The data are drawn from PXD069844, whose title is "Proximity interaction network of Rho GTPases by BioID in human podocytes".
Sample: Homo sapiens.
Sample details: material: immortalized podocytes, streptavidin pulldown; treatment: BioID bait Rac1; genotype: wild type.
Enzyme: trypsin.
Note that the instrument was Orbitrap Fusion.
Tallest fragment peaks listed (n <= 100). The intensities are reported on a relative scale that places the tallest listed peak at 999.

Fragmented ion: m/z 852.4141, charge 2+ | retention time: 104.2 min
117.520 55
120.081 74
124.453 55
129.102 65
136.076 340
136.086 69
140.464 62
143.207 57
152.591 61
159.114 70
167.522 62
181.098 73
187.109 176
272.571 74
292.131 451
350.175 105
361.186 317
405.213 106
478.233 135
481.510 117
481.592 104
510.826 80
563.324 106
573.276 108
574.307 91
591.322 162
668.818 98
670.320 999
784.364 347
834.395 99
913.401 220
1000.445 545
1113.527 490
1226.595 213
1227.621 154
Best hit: SVYQLLSENPPDGER, probability 99%
Chemical formula: C73H114N20O27; Mass error: -1.5 ppm; Share of listed intensity explained: 74%; Species: Homo sapiens; Measured neutral mass: 1702.814 Da
Marked peaks:
Y immonium	136.076
a2	159.114
b2	187.109
int(YQ)	292.131
b3	350.175
y3	361.186
b4	478.233
a5	563.324
b5	591.322
y6	670.320
y7	784.364
y8	913.401
y9	1000.445
y10	1113.527
y11	1226.595